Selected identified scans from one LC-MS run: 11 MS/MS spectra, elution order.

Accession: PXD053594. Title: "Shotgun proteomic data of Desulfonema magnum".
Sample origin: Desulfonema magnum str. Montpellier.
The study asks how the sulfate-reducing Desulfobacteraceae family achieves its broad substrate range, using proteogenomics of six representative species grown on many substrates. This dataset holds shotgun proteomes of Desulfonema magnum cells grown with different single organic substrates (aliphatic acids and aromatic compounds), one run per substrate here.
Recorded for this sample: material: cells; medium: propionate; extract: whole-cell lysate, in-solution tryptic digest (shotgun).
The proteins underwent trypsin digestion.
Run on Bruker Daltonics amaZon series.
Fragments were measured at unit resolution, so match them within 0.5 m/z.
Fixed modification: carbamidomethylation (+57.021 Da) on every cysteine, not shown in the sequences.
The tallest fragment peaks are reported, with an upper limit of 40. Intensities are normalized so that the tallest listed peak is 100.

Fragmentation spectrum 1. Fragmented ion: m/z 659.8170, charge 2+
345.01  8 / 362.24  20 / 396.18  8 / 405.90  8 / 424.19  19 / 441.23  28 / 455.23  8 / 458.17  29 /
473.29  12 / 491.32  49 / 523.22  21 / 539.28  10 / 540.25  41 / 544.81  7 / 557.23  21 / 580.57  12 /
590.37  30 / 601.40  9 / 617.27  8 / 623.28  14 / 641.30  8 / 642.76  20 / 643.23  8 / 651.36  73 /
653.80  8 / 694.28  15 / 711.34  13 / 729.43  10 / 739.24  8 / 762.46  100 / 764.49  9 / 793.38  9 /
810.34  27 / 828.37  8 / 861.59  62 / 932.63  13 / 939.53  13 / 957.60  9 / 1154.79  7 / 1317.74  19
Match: TGNNAVTAVETNK (confident, 99%)
PTMs: none | Chemical formula: C53H91N17O22 | Protein match: FAD dependent oxidoreductase (dnm_029080, A0A975BKN5) | Taxon: Desulfonema magnum | Residues the ladder does not order: T1-N4, T7-A8, T11-K13
Fragment matches: [(362.24, "y3"), (441.23, "b5-NH3"), (458.17, "b5"), (473.29, "y4-H2O"), (491.32, "y4"), (539.28, "b6-H2O"), (540.25, "b6-NH3"), (557.23, "b6"), (590.37, "y5"), (641.30, "b7-NH3"), (711.34, "b8-H2O"), (729.43, "b8"), (762.46, "y7"), (828.37, "b9"), (861.59, "y8"), (932.63, "y9"), (939.53, "b10-H2O"), (957.60, "b10"), (1154.79, "b12-H2O")]

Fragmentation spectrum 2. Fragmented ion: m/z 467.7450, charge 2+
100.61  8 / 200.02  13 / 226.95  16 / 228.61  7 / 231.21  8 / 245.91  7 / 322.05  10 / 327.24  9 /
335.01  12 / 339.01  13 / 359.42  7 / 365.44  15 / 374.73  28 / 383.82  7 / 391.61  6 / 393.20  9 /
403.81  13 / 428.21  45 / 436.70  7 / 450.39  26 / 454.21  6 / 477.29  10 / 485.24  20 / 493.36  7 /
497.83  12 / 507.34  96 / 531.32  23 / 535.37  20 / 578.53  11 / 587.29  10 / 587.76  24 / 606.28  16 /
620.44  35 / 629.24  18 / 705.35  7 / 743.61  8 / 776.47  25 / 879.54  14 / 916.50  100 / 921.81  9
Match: DAQLGGFAR (confident, 99%)
PTMs: none | Chemical formula: C40H63N13O13 | Protein match: 4Fe-4S dicluster domain-containing protein (dnm_036620, A0A975GP77) | Taxon: Desulfonema magnum | Residues the ladder does not order: D1-A2, F7-R9
Fragment matches: [(374.73, "y7(2+)"), (393.20, "y3"), (428.21, "b4"), (450.39, "y4"), (485.24, "b5"), (507.34, "y5"), (620.44, "y6")]

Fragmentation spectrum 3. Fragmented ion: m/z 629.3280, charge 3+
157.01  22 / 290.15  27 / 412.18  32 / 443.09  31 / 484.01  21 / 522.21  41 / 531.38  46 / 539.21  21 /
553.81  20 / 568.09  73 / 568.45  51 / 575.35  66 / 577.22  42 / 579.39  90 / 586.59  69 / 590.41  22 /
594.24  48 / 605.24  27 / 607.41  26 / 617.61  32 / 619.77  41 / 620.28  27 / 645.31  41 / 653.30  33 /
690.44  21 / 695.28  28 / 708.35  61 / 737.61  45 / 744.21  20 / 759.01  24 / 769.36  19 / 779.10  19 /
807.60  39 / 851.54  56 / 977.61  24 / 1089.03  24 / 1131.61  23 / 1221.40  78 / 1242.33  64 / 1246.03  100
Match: AIAGVTSHGATLVEPGHIR (fairly confident, 90%)
PTMs: none | Chemical formula: C82H136N26O25 | Protein match: 2-dehydropantoate 2-reductase (panE, A0A975BN42) | Taxon: Desulfonema magnum | Residues the ladder does not order: A1-I2, A3-V5, T6-H8, G9-T11, P15-R19
Fragment matches: [(290.15, "y5(2+)"), (412.18, "b5"), (484.01, "b11(2+)"), (531.38, "b12-H2O(2+)"), (568.09, "y17(3+)"), (575.35, "y11(2+)"), (579.39, "y5"), (690.44, "y6-H2O"), (708.35, "y6"), (737.61, "b8 or y14(2+)"), (807.60, "y7"), (851.54, "y17(2+)"), (1131.61, "y11-H2O")]

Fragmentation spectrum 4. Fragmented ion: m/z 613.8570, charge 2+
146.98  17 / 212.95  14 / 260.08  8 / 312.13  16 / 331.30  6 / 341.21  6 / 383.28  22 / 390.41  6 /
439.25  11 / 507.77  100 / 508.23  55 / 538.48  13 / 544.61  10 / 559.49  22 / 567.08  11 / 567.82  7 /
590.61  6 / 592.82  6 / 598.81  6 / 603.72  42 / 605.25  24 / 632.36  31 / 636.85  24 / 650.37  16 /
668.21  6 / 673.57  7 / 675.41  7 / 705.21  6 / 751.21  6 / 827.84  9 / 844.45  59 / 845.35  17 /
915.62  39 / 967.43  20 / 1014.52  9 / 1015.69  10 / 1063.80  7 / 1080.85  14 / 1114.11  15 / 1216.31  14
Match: LVVAGNNPMAIK (confident, 99%)
PTMs: none | Chemical formula: C54H95N15O15S | Protein match: Chaperonin GroEL (groL, A0A975BVW0) | Taxon: Desulfonema magnum | Residues the ladder does not order: L1-V2, G5-N6, P8-M9
Fragment matches: [(146.98, "y1"), (212.95, "b2"), (260.08, "y2"), (312.13, "b3"), (331.30, "y3"), (383.28, "b4"), (507.77, "y10(2+)"), (559.49, "y5"), (650.37, "b7-H2O"), (668.21, "b7"), (673.57, "y6"), (844.45, "y8"), (845.35, "y8 isotope"), (915.62, "y9"), (967.43, "b10"), (1014.52, "y10"), (1063.80, "b11-NH3"), (1080.85, "b11")]

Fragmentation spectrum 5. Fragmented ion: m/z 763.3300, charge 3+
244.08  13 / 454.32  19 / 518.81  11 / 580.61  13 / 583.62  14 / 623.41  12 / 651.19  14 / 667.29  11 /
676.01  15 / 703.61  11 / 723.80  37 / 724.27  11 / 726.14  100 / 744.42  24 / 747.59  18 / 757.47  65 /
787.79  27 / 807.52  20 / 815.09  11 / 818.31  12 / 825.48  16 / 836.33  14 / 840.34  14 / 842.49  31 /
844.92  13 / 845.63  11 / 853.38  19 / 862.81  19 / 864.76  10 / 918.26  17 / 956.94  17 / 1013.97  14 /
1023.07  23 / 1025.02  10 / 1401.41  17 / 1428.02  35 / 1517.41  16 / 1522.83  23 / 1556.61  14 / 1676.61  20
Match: QSGGHGQYGDCWIQMEPLPK (fairly confident, 90%)
PTMs: only the fixed ones | Chemical formula: C99H146N28O31S2 | Protein match: Elongation factor G (fusA2, A0A975GQC8) | Taxon: Desulfonema magnum | Residues the ladder does not order: Q1-D10, C11-W12, P17-L18, P19-K20
Fragment matches: [(244.08, "y2"), (454.32, "y4"), (651.19, "y10(2+)"), (667.29, "b12(2+)"), (723.80, "b13(2+)"), (757.47, "p-H2O(3+)"), (787.79, "b14(2+)"), (825.48, "y7-NH3"), (842.49, "y7"), (853.38, "b15(2+)"), (918.26, "b16(2+)"), (1013.97, "b18-H2O(2+)"), (1023.07, "b18(2+)"), (1556.61, "b14-H2O")]

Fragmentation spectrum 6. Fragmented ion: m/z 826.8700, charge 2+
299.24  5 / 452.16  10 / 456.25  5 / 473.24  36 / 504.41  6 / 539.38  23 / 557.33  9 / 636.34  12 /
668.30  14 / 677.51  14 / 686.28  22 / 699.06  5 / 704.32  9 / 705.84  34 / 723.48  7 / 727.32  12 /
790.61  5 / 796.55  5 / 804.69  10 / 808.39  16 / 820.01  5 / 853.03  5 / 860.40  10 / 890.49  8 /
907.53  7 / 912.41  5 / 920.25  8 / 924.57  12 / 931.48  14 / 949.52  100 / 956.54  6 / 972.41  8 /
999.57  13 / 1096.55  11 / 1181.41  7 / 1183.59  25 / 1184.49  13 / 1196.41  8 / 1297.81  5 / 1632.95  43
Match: EINISFPESYPNDK (confident, 99%)
PTMs: none | Chemical formula: C74H109N17O26 | Protein match: Trigger factor (tig, A0A975BN53) | Taxon: Desulfonema magnum | Residues the ladder does not order: E1-I2, N3-I4, P7-E8, P11-K14
Fragment matches: [(452.16, "b4-H2O"), (456.25, "y4-NH3"), (473.24, "y4"), (539.38, "b5-H2O"), (557.33, "b5"), (636.34, "y5"), (686.28, "b6-H2O"), (704.32, "b6"), (705.84, "y12(2+)"), (723.48, "y6"), (912.41, "b8-H2O"), (931.48, "y8-H2O"), (949.52, "y8"), (999.57, "b9-H2O"), (1096.55, "y9"), (1183.59, "y10"), (1184.49, "y10 isotope")]

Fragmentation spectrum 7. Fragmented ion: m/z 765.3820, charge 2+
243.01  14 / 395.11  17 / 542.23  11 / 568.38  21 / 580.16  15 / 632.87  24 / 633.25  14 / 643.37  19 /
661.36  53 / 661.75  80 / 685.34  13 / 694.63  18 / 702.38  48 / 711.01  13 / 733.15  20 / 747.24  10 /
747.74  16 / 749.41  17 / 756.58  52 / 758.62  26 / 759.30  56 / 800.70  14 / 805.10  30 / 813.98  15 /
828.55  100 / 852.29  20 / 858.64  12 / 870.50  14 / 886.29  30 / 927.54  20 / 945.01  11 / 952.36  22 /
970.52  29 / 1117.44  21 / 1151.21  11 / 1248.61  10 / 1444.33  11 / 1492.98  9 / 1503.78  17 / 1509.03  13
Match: NLDEMVGQTFTFK (confident, 99%)
PTMs: none | Chemical formula: C68H104N16O22S | Protein match: Small ribosomal subunit protein bS1 (dnm_076230, A0A975BTX8) | Taxon: Desulfonema magnum | Residues the ladder does not order: N1-M5, T11-K13
Fragment matches: [(395.11, "y3"), (542.23, "y4"), (643.37, "y5"), (685.34, "b6-NH3"), (702.38, "b6"), (756.58, "p-H2O(2+)"), (759.30, "b7"), (828.55, "y7"), (870.50, "b8-NH3"), (927.54, "y8"), (970.52, "b9-H2O"), (1117.44, "b10-H2O")]

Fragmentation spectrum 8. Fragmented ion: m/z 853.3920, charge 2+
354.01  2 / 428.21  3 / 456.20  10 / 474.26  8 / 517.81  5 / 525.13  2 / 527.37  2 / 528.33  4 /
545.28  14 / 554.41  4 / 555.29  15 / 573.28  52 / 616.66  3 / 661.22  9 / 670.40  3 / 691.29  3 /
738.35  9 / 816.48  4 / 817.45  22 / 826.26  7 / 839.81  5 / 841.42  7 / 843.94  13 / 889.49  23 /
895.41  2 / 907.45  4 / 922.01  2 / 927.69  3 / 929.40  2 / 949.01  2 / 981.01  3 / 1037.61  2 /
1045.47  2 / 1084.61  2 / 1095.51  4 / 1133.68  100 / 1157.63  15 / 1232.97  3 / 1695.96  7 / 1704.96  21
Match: MVEGGVPFPMLSDGGGR (fairly confident, 90%)
PTMs: none | Chemical formula: C73H116N20O23S2 | Protein match: Alkyl hydroperoxide reductase C (dnm_067830, A0A975BSN9) | Taxon: Desulfonema magnum | Residues the ladder does not order: M1-V2, E3-G5, P9-M10, L11-R17
Fragment matches: [(456.20, "b5-H2O"), (474.26, "b5"), (545.28, "a6"), (555.29, "b6-H2O"), (573.28, "b6"), (661.22, "y7"), (670.40, "b7"), (738.35, "y15(2+)"), (817.45, "b8"), (843.94, "p-H2O(2+)"), (889.49, "y9"), (1045.47, "b10"), (1133.68, "y11")]

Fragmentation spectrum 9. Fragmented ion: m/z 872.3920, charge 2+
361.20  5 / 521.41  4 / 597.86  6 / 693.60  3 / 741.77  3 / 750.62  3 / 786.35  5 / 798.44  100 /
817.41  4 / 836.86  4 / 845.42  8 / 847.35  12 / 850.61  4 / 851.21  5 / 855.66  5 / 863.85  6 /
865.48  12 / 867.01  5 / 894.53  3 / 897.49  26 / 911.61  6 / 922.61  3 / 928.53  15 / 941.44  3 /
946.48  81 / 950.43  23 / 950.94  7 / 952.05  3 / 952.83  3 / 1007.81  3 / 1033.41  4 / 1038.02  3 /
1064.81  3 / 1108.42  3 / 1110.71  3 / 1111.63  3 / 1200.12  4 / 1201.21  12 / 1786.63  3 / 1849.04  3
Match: LDCIMDVVPPQDWR (fairly confident, 90%)
PTMs: only the fixed ones | Chemical formula: C76H118N20O23S2 | Protein match: Methylene-tetrahydrofolate reductase C terminal domain-containing protein (dnm_036660, A0A975BLW3) | Taxon: Desulfonema magnum | Residues the ladder does not order: L1-M5, D6-V7, P9-R14
Fragment matches: [(798.44, "y6"), (847.35, "b7"), (897.49, "y7"), (928.53, "b8-H2O"), (946.48, "b8"), (1111.63, "y9")]

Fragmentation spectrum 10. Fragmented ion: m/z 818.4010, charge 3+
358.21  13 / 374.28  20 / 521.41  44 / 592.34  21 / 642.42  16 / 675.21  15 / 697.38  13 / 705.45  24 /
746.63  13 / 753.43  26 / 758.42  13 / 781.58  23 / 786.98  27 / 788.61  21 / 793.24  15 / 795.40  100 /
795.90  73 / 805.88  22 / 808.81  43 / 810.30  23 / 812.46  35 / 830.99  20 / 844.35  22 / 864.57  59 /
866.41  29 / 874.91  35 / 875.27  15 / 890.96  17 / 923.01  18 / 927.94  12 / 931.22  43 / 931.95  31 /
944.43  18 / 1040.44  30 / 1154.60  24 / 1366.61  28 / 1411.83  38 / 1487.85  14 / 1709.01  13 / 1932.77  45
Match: SNEHLLVAPPDTCSQVLAFLNK (fairly confident, 90%)
PTMs: only the fixed ones | Chemical formula: C108H173N29O34S | Protein match: Inositol monophosphatase family (dnm_052160, A0A975BP76) | Taxon: Desulfonema magnum | Residues the ladder does not order: S1-V7, P9-V16, L20-K22
Fragment matches: [(374.28, "y3"), (521.41, "y4"), (592.34, "y5"), (705.45, "y6"), (793.24, "b7"), (795.40, "y14(2+)"), (812.46, "p-H2O(3+)"), (830.99, "y15(2+)"), (864.57, "b8"), (866.41, "b16-NH3(2+) or b16-H2O(2+)"), (874.91, "b16(2+)"), (927.94, "y17-H2O(2+)"), (931.22, "b17(2+)"), (944.43, "b9-NH3"), (1040.44, "b19(2+)"), (1932.77, "b18")]

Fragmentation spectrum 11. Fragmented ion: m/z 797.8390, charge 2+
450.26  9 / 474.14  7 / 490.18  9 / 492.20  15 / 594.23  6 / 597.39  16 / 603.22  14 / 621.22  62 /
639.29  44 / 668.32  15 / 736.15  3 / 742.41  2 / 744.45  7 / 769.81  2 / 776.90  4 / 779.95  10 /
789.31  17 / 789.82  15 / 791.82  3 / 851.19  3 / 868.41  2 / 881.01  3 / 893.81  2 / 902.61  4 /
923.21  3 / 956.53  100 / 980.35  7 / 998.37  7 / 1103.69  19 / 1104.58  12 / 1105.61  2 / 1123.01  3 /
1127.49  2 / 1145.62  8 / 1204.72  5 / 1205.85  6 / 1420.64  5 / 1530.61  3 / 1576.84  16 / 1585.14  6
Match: SGDMTFPDFFFQR (confident, 99%)
PTMs: none | Chemical formula: C74H99N17O21S | Protein match: Quinone interacting membrane bound oxidoreductase, subunit B (qmoB, A0A975BTP3) | Taxon: Desulfonema magnum | Residues the ladder does not order: S1-D3, P7-D8, F11-Q12
Fragment matches: [(450.26, "y3"), (474.14, "b5-H2O"), (492.20, "b5"), (597.39, "y4"), (603.22, "y9(2+)"), (621.22, "b6-H2O"), (639.29, "b6"), (668.32, "y10(2+)"), (744.45, "y5"), (789.82, "p-NH3(2+)"), (956.53, "y7"), (980.35, "b9-H2O"), (998.37, "b9"), (1103.69, "y8"), (1104.58, "y8 isotope"), (1127.49, "b10-H2O"), (1145.62, "b10"), (1204.72, "y9"), (1420.64, "b12")]